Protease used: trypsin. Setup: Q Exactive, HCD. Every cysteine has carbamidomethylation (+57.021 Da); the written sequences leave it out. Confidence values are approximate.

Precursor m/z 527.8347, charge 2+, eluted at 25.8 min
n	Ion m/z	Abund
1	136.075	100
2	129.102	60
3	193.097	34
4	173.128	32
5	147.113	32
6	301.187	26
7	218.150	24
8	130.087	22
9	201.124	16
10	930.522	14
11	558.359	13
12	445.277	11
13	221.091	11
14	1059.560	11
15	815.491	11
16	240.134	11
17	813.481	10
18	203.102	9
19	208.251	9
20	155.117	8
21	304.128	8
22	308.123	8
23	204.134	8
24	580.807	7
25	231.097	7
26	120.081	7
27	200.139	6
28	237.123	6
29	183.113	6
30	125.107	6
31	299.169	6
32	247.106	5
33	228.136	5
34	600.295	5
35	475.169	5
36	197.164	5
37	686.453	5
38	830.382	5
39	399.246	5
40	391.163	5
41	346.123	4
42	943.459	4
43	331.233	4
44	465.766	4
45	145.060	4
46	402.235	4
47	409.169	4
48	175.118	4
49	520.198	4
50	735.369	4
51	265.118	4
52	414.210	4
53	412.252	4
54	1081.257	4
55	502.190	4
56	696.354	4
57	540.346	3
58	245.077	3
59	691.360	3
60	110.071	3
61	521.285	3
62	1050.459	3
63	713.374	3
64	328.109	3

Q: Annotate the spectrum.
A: 129.102 is y1-H2O; 130.087 is y1-NH3; 147.113 is y1; 204.134 is y2; 301.187 is y3; 402.235 is y4; 540.346 is b5; 813.481 is y8

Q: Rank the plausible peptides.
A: KLGLQLTPGK - confident, 99%

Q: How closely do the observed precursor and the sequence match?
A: The theoretical m/z is 527.8346, which gives an error of +0.2 ppm.

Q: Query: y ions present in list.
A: y1, y2, y3, y4 and y8.